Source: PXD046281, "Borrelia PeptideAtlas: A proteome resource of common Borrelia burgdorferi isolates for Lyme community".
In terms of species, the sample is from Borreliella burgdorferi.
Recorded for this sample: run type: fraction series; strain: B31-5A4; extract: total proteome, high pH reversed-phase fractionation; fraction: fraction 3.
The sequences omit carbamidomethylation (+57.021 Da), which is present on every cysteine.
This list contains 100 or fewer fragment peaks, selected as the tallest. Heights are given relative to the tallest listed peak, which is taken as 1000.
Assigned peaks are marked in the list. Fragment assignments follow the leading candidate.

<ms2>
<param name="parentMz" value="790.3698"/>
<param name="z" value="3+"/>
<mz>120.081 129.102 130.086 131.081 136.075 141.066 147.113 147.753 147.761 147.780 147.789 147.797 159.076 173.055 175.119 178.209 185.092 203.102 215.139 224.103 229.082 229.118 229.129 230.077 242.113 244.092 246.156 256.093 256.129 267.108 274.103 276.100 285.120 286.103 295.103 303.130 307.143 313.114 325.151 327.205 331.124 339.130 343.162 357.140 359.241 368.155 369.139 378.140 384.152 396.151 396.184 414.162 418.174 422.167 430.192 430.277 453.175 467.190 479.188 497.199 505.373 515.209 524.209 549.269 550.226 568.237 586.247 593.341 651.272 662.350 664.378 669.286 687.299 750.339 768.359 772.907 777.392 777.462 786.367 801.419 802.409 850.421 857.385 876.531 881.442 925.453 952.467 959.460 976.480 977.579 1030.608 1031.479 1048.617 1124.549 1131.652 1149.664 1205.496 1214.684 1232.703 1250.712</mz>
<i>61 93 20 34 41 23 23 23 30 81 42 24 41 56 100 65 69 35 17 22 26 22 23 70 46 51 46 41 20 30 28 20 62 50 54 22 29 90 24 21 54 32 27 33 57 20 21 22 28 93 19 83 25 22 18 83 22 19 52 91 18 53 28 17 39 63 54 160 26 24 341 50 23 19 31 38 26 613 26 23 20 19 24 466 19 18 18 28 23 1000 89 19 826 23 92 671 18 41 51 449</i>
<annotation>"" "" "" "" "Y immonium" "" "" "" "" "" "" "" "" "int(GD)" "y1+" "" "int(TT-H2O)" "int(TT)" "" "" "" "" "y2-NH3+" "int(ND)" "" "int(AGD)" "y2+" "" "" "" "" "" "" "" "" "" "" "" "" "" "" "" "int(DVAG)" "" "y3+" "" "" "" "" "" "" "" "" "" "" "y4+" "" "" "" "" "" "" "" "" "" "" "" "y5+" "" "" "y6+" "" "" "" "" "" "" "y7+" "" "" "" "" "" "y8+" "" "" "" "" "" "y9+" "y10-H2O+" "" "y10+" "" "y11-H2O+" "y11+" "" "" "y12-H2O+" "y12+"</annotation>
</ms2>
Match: KT[+79.9663]NDVAGDGT[+79.9663]TTATVLAYAIAR (low) / KT[+79.9663]NDVAGDGTT[+79.9663]TATVLAYAIAR (very low) / KT[+79.9663]NDVAGDGTTT[+79.9663]ATVLAYAIAR (very low)
Same sequence; the site is what is uncertain.